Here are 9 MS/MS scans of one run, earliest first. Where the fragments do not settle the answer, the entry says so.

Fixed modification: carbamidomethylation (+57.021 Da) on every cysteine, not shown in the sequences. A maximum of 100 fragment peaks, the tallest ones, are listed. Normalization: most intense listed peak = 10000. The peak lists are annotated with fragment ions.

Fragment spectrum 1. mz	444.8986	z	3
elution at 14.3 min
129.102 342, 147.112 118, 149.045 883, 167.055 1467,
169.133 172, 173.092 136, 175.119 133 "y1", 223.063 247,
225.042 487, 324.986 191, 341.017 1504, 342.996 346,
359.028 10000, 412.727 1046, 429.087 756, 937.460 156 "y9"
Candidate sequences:
#1 AQPVTSSSQSGKR, weak, 60%

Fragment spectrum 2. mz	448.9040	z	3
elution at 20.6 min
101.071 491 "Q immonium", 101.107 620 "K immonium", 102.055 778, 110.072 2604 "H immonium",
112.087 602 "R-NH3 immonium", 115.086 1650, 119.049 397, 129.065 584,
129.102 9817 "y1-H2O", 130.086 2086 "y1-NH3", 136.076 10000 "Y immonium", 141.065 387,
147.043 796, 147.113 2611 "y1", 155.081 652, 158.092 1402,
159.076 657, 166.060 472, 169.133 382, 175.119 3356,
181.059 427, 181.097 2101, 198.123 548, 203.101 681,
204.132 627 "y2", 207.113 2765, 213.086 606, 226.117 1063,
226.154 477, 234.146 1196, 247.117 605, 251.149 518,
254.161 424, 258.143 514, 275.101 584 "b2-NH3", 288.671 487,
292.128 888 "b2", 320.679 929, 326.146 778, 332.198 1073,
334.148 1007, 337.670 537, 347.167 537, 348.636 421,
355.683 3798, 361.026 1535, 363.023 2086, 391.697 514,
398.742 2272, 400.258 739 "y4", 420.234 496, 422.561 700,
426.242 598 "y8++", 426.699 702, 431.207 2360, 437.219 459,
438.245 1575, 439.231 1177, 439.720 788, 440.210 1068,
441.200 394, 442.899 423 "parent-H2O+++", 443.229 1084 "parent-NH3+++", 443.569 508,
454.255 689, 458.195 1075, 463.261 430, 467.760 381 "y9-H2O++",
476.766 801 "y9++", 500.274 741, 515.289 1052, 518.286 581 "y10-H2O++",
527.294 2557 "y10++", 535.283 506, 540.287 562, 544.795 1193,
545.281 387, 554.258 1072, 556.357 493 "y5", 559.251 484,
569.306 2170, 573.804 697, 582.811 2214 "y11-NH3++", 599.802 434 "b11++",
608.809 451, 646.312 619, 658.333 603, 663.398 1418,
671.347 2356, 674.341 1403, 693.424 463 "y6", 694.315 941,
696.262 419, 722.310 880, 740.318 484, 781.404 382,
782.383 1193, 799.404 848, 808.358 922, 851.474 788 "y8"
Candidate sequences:
#1 YQTTGTHRPVGK, very strong, 99%

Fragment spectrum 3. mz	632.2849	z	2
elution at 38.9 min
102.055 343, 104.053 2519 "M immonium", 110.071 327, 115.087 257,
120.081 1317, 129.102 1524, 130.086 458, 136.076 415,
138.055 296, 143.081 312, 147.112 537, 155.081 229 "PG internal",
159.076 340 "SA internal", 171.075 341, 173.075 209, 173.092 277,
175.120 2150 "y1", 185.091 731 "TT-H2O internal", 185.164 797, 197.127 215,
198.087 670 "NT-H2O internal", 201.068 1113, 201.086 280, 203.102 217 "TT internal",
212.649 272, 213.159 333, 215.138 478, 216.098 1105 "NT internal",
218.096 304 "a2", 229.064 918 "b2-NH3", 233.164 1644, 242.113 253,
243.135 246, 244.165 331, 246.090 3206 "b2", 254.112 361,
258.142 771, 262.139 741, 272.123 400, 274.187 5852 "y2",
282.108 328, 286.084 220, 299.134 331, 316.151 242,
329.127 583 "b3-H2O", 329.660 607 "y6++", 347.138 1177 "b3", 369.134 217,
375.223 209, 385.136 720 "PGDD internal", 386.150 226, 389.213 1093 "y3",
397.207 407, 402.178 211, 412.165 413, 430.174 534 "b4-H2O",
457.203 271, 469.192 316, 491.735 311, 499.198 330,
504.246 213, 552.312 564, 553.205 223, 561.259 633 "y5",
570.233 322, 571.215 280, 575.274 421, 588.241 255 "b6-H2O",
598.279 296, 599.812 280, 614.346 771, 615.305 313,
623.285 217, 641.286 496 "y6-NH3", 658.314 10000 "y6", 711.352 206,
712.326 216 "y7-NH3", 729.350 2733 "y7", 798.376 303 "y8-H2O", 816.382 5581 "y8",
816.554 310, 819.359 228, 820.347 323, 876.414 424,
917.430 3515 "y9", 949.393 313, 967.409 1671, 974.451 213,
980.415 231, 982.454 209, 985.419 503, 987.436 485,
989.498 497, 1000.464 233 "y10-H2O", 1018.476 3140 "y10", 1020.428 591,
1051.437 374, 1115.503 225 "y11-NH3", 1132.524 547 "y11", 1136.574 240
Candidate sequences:
#1 MNTTSAPGDDVR, very strong, 99%

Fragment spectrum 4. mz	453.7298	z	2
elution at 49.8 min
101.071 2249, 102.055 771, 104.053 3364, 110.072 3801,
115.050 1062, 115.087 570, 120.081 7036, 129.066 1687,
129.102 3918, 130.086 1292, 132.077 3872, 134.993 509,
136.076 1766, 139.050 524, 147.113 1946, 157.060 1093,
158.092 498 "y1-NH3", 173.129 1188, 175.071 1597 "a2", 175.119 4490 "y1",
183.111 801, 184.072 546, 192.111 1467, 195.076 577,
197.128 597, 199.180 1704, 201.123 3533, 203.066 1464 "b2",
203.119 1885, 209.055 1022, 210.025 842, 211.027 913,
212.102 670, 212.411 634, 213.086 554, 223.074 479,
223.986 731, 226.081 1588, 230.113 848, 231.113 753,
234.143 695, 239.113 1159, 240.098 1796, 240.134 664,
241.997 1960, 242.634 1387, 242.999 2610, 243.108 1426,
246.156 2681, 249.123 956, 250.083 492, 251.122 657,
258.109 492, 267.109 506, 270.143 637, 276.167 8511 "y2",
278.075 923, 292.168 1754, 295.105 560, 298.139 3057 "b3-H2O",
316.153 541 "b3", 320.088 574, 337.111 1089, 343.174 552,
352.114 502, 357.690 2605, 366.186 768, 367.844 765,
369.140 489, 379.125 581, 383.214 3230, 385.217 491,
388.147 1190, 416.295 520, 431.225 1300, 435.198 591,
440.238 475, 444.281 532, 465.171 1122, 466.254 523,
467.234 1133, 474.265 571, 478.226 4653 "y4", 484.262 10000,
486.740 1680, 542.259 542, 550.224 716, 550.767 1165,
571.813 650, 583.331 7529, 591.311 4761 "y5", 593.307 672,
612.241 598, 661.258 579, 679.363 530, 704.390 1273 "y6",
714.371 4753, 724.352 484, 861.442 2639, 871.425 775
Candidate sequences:
#1 DSLISDTR, very strong, 98%
Probable co-eluting peptide: NQQEFMVTHAR (3+, m/z 454.22): b2 243.11, y2 246.16, y3 383.21, y4 484.26, y5 583.33, y6 714.37, y7 861.44

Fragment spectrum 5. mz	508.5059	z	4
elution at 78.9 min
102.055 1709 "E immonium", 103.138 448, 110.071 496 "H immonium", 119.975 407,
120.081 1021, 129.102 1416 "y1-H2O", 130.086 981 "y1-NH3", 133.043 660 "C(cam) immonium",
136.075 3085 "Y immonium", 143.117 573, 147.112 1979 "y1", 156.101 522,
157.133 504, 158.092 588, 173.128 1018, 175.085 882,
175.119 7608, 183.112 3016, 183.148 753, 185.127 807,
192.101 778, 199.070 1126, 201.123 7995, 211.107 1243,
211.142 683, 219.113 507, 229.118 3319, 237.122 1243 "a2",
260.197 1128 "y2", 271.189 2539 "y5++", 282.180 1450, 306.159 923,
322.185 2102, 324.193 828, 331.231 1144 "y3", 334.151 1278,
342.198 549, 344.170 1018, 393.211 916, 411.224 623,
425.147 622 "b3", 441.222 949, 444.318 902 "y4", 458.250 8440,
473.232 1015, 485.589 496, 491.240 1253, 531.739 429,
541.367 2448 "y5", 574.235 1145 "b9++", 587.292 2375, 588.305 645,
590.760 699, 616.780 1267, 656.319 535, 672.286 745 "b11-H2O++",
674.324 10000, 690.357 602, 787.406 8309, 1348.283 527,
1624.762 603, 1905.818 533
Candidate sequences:
#1 YTCYVHHEGLTEPLALK, strong, 90%
Probable co-eluting peptide: EVLSEPWR (2+, m/z 508.26): y1 175.12, b2 229.12, y3 458.25, y4 587.29, y5 674.32, y6 787.41

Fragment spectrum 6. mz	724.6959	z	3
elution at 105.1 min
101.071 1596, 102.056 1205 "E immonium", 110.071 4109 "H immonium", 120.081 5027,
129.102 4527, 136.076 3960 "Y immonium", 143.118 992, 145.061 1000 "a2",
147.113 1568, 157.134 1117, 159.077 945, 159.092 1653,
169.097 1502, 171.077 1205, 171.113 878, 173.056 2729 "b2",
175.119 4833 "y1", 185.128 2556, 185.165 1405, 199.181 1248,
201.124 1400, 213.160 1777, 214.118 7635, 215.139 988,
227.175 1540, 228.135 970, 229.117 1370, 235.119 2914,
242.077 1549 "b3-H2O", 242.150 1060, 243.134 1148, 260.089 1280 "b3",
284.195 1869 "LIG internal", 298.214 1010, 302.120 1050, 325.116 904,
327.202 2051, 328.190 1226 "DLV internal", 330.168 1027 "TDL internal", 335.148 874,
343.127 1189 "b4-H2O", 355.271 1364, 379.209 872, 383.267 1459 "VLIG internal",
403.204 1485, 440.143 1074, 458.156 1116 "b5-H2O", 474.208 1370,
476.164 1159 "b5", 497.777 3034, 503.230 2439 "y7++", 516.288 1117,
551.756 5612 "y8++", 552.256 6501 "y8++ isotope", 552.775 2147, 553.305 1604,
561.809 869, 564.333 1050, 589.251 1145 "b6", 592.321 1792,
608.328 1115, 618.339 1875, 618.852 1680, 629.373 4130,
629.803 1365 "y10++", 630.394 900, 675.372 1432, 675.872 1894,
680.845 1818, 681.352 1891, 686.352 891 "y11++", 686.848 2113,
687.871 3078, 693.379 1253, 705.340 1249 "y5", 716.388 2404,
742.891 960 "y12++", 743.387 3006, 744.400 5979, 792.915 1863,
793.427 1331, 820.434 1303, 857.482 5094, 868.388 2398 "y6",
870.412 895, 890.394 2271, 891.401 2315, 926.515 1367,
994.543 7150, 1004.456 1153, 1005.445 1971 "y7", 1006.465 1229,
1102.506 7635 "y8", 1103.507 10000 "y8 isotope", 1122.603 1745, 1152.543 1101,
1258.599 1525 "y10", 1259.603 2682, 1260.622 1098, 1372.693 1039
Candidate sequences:
#1 DGSTDLVLIGVPHYYEHTR, very strong, 99%

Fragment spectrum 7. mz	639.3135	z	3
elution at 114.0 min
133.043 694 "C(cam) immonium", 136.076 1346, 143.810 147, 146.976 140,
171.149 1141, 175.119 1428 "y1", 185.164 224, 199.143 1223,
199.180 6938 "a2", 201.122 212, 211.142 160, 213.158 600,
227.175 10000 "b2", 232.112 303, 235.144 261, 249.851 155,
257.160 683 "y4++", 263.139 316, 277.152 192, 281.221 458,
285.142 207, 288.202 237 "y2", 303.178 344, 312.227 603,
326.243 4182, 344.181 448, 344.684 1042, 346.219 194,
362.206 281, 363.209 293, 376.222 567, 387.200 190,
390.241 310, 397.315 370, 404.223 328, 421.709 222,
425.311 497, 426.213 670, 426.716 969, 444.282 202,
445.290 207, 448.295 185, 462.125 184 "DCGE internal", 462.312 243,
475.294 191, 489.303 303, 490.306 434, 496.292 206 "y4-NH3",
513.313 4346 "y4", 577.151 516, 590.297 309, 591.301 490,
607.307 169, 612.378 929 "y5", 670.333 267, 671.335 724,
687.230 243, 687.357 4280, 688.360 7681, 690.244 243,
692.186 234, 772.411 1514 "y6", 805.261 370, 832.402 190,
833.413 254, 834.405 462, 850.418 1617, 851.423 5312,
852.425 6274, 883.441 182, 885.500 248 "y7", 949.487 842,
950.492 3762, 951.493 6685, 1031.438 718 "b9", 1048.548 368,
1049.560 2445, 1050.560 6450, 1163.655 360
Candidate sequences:
#1 IILDCGEDDLCVPQLR, strong, 90%
Probable co-eluting peptide: LLVVYPWTQR (2+, m/z 637.87): y2 303.18, b3 326.24, y3 404.22, b4 425.31, y5 687.36, y6 850.42, y7 949.49, y8 1048.55

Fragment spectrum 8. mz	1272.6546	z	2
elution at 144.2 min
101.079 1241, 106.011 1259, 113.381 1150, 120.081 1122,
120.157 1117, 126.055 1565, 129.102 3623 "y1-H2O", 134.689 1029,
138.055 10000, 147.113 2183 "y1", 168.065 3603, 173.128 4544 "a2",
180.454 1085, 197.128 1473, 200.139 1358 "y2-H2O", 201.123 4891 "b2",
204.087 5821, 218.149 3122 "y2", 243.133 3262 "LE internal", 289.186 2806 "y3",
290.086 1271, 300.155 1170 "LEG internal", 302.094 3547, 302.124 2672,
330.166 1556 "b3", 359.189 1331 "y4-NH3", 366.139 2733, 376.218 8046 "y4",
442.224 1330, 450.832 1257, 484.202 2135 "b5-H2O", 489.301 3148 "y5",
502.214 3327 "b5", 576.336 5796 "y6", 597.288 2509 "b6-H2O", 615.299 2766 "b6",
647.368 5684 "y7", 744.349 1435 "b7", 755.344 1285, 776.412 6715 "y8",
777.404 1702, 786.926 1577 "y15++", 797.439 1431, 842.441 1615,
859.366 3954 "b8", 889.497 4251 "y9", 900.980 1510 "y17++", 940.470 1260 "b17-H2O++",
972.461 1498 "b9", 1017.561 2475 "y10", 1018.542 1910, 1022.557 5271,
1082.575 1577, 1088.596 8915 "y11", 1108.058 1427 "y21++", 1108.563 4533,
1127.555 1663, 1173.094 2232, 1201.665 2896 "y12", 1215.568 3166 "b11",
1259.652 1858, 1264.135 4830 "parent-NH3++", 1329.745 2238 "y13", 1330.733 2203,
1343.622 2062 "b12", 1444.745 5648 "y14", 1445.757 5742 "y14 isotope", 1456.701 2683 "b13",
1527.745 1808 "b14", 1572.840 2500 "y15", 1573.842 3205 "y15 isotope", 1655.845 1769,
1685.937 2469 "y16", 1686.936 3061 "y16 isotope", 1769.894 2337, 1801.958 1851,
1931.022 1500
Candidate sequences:
#1 SLEGDLEDLKDQIAQLEASLSAAK, very strong, 99%

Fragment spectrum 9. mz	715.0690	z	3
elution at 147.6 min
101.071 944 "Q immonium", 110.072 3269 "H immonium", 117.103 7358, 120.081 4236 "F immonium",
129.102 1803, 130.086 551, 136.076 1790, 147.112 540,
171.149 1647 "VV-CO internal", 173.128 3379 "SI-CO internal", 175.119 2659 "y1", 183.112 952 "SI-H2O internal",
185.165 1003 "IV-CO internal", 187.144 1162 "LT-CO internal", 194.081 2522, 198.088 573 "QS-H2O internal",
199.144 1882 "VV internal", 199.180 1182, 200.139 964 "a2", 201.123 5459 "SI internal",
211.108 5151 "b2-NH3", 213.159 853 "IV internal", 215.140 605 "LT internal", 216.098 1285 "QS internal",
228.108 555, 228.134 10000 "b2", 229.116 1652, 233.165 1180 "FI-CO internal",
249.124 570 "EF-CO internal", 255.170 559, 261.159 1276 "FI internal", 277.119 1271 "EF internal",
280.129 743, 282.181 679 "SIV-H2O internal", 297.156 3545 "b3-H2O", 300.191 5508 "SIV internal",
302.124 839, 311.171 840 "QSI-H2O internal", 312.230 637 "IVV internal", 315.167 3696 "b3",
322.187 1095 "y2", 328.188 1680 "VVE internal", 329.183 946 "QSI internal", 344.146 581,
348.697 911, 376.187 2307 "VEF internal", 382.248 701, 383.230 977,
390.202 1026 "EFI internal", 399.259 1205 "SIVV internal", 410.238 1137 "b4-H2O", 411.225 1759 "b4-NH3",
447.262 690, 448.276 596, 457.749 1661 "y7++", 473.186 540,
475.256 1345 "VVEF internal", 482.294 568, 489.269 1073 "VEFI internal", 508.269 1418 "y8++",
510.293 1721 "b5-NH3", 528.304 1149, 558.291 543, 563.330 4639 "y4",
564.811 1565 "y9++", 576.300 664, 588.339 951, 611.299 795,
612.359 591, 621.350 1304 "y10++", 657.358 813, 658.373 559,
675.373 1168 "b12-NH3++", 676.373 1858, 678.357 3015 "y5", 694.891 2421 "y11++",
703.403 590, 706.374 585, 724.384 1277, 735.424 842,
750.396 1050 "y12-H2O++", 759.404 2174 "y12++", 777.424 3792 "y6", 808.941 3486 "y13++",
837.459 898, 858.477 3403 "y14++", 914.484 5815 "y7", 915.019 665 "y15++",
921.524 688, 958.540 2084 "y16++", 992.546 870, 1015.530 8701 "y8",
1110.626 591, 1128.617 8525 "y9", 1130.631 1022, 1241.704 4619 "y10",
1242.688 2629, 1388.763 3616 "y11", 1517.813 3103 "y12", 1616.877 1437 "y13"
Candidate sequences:
#1 VQSIVVEFILTHVDQLFR, very strong, 99%

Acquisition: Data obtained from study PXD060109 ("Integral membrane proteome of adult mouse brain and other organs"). The sample under study is from Mus musculus. Experimental condition: genotype: wild type; material: spleen; extract: integral membrane fraction (carbonate-extracted); time: adult. Digestion: trypsin.